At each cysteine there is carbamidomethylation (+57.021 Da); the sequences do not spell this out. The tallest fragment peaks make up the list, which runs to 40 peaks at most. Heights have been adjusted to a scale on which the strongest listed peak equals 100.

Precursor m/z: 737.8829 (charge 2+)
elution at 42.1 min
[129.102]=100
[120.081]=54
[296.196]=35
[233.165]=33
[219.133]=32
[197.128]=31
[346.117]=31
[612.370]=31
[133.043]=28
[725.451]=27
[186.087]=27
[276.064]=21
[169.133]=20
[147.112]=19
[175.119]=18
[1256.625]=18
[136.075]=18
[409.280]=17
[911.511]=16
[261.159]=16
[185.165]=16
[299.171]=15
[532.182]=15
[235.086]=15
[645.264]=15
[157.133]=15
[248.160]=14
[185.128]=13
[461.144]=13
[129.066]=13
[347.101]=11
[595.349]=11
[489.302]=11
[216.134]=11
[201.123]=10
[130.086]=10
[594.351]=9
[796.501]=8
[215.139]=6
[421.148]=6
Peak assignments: 219.133: y2; 612.370: b6; 725.451: b7; 911.511: b9; 1256.625: b12; 201.123: y2-H2O; 299.171: b3-H2O; 595.349: b6-NH3; 296.196: int(PVV); 346.117: int(CGQ); 347.101: int(ADC); 409.280: int(PVVI); 461.144: int(DCGQ); 133.043: C(cam) immonium
Best candidate: TSKPVVIADCGQLS, probability 90%
Mods: only the fixed ones
Monoisotopic mass: 1473.7497 Da
Cleavages seen: 4 of 13
Observed mass: 1473.751 Da
Stretches of unproven order: T1-V6, A8-D9, C10-Q12, L13-S14

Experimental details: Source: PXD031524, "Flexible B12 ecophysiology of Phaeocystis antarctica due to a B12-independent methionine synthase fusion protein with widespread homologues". Sample species: Phaeocystis antarctica. The study examines how the Antarctic haptophyte Phaeocystis antarctica responds to a matrix of iron and vitamin B12 conditions, testing whether it requires B12. Cultures were analysed by label-free shotgun proteomics with proteogenomics, which detected a B12-independent methionine synthase fusion protein (MetE-fusion). Digestion of the proteins employed trypsin. Source instrument: Q Exactive.